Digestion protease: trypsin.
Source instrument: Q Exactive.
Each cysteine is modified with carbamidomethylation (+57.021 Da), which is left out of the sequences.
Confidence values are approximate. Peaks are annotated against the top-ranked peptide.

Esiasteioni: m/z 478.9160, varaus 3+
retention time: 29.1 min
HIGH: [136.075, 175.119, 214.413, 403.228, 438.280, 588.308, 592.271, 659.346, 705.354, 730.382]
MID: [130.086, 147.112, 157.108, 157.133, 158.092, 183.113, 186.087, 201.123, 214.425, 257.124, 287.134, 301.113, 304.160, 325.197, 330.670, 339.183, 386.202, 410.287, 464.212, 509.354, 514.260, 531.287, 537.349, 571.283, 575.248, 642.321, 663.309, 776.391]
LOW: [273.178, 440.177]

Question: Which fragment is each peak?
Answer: [(659.346, "y_6"), (588.308, "y_5"), (175.119, "y_1"), (730.382, "y_7"), (136.075, "imm. Y"), (403.228, "y_3"), (592.271, "b_5"), (705.354, "b_6"), (531.287, "y_4"), (304.160, "y_2"), (186.087, "internal GQ"), (575.248, "b_5-NH3"), (776.391, "b_7"), (301.113, "internal GDQ"), (514.260, "y_4-NH3"), (571.283, "y_5-NH3"), (158.092, "y_1-NH3"), (642.321, "y_6-NH3"), (257.124, "internal AGQ"), (157.108, "y_1-H2O"), (287.134, "y_2-NH3"), (386.202, "y_3-NH3"), (464.212, "b_4")]

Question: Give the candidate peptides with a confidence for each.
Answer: YKGDQLAAGQVER
Estimated confidence: 0.99

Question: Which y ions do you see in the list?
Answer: y1, y2, y3, y4, y5, y6 and y7.

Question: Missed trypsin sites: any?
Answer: Uncut after K2; total 1.